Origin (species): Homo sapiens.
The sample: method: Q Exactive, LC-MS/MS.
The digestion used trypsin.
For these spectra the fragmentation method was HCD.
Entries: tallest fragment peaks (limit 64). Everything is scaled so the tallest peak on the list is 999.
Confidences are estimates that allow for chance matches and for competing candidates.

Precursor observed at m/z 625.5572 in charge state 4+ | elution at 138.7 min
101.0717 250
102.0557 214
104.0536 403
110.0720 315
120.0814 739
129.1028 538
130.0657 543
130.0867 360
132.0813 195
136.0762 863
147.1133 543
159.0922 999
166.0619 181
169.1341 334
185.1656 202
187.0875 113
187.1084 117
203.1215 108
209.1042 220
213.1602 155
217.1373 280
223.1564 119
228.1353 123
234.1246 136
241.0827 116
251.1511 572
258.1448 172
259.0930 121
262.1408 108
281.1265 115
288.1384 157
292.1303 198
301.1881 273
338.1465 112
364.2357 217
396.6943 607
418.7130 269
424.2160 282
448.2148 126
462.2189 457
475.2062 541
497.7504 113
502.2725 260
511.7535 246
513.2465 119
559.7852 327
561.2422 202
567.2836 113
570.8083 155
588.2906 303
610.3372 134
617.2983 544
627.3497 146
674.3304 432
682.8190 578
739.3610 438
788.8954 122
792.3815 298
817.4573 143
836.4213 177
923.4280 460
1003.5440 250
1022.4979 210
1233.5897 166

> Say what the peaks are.
101.0717  imm Q
102.0557  imm E
104.0536  imm M
110.0720  imm H
120.0814  imm F
129.1028  y1-H2O
130.0867  y1-NH3
147.1133  y1
159.0922  imm W
185.1656  int(VL-CO)
209.1042  b2
213.1602  int(VL)
223.1564  int(HI-CO)
251.1511  int(HI)
258.1448  y2-NH3
288.1384  int(GMV)
338.1465  b3
396.6943  b7²⁺
462.2189  b8²⁺
475.2062  b4
502.2725  y8²⁺
511.7535  b9²⁺
559.7852  y9²⁺
588.2906  b5
617.2983  y10²⁺
682.8190  y11²⁺
739.3610  y12²⁺
788.8954  y13²⁺
792.3815  b7
817.4573  y7
923.4280  b8
1003.5440  y8
1022.4979  b9
1233.5897  y10

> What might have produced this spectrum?
AHEHIFGMVLMN[Deamidated]DWSARDIQK, probability 0.99

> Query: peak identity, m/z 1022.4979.
It is b9 at m/z 1022.4979: the first 9 residues (AHEHIFGMV), charge 1+.